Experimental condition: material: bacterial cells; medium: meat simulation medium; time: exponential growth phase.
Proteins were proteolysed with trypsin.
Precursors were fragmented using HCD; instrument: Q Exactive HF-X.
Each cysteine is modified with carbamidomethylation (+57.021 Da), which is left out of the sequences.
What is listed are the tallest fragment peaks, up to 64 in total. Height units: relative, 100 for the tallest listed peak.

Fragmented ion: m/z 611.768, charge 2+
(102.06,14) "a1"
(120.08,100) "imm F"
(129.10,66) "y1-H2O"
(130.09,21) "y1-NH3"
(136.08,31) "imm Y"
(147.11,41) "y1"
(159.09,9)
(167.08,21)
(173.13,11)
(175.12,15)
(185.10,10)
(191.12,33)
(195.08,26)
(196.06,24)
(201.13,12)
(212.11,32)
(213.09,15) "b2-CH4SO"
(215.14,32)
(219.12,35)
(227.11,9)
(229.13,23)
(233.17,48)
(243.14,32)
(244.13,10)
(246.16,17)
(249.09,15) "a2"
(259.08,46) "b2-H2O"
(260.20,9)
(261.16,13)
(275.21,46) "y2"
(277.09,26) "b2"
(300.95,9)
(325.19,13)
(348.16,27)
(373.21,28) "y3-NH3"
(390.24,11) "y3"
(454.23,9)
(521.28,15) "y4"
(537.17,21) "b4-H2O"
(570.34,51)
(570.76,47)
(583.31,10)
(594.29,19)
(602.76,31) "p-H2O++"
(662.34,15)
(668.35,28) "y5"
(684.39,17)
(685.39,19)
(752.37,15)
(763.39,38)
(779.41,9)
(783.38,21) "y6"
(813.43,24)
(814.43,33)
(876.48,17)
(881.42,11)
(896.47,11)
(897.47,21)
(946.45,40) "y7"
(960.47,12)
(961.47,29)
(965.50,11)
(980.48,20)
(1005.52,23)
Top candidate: EM[Oxidation]YDFMDKK
Probability correct: 0.99
PTMs: oxidation on M2 | Elemental formula: C53H79N11O18S2 | Calculated mass: 1221.5046 Da | Bonds covered: 7 of 8 | Observed mass: 1221.521 Da